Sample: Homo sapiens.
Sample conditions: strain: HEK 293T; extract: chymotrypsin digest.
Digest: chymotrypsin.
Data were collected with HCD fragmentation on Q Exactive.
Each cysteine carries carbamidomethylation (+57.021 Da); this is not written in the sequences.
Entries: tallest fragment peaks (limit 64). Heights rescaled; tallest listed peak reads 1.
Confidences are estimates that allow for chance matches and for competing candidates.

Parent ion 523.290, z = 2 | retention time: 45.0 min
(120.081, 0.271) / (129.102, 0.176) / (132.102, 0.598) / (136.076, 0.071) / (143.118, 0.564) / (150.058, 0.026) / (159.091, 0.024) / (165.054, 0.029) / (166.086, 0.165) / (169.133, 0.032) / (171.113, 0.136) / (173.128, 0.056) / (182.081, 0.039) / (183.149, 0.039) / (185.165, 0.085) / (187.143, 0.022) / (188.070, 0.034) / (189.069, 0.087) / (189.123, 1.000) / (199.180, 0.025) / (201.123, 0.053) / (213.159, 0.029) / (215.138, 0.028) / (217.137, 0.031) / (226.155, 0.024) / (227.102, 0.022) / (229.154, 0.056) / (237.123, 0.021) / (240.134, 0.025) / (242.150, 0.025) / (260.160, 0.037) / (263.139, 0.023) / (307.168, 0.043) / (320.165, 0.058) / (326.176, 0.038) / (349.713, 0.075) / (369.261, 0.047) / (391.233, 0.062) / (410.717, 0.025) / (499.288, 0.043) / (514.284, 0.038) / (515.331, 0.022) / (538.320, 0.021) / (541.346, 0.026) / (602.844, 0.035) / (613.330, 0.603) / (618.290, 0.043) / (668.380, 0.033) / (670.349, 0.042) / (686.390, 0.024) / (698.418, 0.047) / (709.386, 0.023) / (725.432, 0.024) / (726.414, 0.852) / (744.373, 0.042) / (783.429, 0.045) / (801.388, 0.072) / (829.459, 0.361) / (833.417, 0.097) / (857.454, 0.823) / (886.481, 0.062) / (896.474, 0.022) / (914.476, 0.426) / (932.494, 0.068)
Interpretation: IVREDLMGL
Probability correct: 99%
Mods: none; Formula: C45H80N12O14S; Monoisotopic mass: 1044.5638 Da; Intensity explained: 68%; From protein: Fragile X messenger ribonucleoprotein 1 (FMR1, Q06787); Position in protein: 224-232; Protein's organism: Homo sapiens; Order not fixed by the main ion series: E4-D5
Ions assigned: 132.102: y1; 171.113: y2-18; 185.165: a2; 189.069: internal MG; 189.123: y2; 213.159: b2; 307.168: b5^2; 320.165: y3; 369.261: b3; 514.284: precursor-18^2; 613.330: b5; 698.418: a6; 709.386: b6-17; 726.414: b6; 829.459: a7; 833.417: y7; 857.454: b7; 886.481: a8; 896.474: b8-18; 914.476: b8; 932.494: y8